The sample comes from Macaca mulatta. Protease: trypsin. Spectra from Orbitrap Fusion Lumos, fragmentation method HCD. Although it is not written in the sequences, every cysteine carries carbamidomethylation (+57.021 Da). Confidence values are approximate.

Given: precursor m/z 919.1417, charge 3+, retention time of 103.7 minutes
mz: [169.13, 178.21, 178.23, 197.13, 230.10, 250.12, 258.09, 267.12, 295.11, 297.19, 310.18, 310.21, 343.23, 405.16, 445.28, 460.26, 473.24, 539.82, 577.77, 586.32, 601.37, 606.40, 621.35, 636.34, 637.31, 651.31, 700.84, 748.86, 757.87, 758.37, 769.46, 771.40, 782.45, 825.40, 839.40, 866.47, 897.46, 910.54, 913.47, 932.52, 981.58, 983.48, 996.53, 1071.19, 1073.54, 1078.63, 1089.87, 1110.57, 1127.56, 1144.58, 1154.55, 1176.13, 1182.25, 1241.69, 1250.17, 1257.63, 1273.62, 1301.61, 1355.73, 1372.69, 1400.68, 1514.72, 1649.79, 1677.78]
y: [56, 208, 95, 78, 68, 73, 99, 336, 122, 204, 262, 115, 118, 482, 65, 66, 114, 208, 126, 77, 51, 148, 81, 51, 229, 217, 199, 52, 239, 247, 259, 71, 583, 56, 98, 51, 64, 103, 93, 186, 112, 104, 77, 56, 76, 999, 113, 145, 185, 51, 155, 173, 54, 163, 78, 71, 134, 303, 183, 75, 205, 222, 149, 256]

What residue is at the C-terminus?
Lysine (K).

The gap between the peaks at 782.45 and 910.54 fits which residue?
A residue mass of 128.09, that of lysine (K), matches the observed gap of 128.09.

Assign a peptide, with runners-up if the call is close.
CPFPLRPDNGFVNYPAKPVLYYK (98%)

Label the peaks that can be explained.
169.13 → PV-CO internal
197.13 → PV internal
230.10 → a2
258.09 → b2
297.19 → PAK internal
310.18 → y2
310.21 → PVL internal
405.16 → b3
460.26 → YPAK internal
473.24 → y3
539.82 → y9++
577.77 → b10++
586.32 → y4
606.40 → PAKPVL internal
621.35 → y10++
636.34 → PVLYY internal
651.31 → b11++
700.84 → b12++
748.86 → b13-H2O++
757.87 → b13++
758.37 → b13++ M+1
771.40 → b6
782.45 → y6
839.40 → b14++
910.54 → y7
913.47 → precursor-NH3+++
981.58 → y8
983.48 → b8
1078.63 → y9
1154.55 → b10
1176.13 → y20++
1241.69 → y10
1273.62 → a11
1301.61 → b11
1355.73 → y11
1372.69 → a12
1400.68 → b12
1514.72 → b13
1649.79 → a14
1677.78 → b14

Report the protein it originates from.
Beta-2-glycoprotein 1 (APOH, F6UM69), residues 231 to 253 (shared; other genes: 1).

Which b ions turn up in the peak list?
b2, b3, b6, b8, b10, b11, b12, b13 and b14.